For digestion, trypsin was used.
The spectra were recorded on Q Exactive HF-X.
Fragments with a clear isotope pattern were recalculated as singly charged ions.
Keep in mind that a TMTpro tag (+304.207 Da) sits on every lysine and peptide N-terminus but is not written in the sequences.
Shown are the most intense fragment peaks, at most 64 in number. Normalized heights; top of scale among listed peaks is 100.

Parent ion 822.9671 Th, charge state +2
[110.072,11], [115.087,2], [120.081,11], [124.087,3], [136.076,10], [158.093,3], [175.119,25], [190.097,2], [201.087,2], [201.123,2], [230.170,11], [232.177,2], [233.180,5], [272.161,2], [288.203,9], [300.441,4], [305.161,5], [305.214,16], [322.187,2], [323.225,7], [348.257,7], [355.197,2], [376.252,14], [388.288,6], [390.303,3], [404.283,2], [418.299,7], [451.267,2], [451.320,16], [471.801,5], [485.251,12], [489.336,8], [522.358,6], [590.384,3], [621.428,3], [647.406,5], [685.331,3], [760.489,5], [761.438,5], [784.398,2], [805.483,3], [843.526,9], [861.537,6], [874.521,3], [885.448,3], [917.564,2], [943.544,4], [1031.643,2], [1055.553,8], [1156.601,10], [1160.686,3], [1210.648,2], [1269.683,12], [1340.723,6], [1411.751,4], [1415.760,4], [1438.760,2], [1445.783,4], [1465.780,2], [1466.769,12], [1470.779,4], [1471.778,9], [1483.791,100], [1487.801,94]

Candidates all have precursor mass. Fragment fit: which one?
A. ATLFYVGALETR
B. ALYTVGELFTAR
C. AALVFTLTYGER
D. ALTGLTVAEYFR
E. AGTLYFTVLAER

The peptide is ALTGLTVAEYFR (D). How many b and y ions match? 5 for A, 5 for B, 3 for C, 17 for D and 4 for E.

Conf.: almost certain, 99%
Ions assigned:
ion	m/z
y1	175.119
cleaved tag	305.214
b1	376.252
y11	1269.683
y3	485.251
imm(F)	120.081
imm(Y)	136.076
y10	1156.601
b6-18	843.526
y9	1055.553
b2	489.336
a1	348.257
b6	861.537
b4	647.406
b5	760.489
y2-17	305.161
b9	1160.686
y1-17	158.093
y7	885.448
b3	590.384
y5	685.331
y2	322.187
internal LTG	272.161
b8	1031.643
y6	784.398